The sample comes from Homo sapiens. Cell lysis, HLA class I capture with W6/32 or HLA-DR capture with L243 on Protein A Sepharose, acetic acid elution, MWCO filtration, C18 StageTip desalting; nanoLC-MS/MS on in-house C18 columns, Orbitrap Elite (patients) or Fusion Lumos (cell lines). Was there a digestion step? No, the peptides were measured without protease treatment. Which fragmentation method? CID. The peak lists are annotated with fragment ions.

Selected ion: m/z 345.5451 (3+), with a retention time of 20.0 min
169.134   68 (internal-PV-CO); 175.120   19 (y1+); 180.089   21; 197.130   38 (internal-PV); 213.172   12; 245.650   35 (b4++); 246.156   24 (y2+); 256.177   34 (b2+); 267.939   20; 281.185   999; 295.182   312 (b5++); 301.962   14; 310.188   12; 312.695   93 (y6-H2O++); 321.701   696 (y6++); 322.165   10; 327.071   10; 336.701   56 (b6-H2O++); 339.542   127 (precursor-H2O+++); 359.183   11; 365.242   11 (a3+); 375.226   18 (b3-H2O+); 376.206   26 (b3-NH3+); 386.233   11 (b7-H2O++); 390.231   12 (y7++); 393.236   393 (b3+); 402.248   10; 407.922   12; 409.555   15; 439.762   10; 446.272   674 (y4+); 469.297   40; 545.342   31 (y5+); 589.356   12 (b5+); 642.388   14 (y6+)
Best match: VRHPVTVAR (prob. 0.99)
Mods: none
Formula: C45H79N17O11
Theoretical neutral mass: 1033.6145 Da
Precursor mass error: -1.0 ppm
Backbone bonds with an ion: 6 of 8
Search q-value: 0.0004
Source protein: Versican core protein (VCAN, P13611)
Measured neutral mass: 1033.613 Da
Order not fixed by the main ion series: V1-R2, T6-V7